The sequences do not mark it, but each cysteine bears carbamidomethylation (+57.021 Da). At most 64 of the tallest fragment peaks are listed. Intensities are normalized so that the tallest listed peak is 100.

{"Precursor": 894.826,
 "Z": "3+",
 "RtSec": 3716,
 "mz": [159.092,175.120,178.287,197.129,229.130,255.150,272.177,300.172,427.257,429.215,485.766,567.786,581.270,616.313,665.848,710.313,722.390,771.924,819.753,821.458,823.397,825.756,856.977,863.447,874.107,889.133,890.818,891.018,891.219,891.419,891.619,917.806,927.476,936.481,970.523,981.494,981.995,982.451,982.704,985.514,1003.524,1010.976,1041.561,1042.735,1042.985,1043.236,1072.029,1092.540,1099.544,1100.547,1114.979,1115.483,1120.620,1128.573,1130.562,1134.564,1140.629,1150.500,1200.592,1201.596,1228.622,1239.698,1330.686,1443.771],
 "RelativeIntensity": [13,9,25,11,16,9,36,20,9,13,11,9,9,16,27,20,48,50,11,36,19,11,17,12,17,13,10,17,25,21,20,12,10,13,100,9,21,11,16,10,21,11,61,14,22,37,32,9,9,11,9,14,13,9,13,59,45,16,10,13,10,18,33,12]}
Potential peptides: {"HGPLALIDADMPVIVVAPNNELLE[+14.0157]K": "doubtful", "HGPLALIDADMPVIVVAPNNE[+14.0157]LLEK": "doubtful"}
Identified fragments under the best match: {"int(PV)": 197.129, "y8++": 485.766, "b11++": 567.786, "b12++": 616.313, "b13++": 665.848, "b14++": 722.390, "b15++": 771.924, "b16++": 821.458, "b17++": 856.977, "y8": 970.523, "b10-H2O": 985.514, "b10": 1003.524, "y9": 1041.561, "b11": 1134.564, "y10": 1140.629, "y11": 1239.698, "b13": 1330.686, "b14": 1443.771}

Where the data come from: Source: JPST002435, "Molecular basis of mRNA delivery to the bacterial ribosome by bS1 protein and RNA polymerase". Taxonomy: Escherichia coli. Recorded for this sample: fraction: peptide SEC fraction 6. Digested with trypsin. Setup: Orbitrap Fusion Lumos, HCD.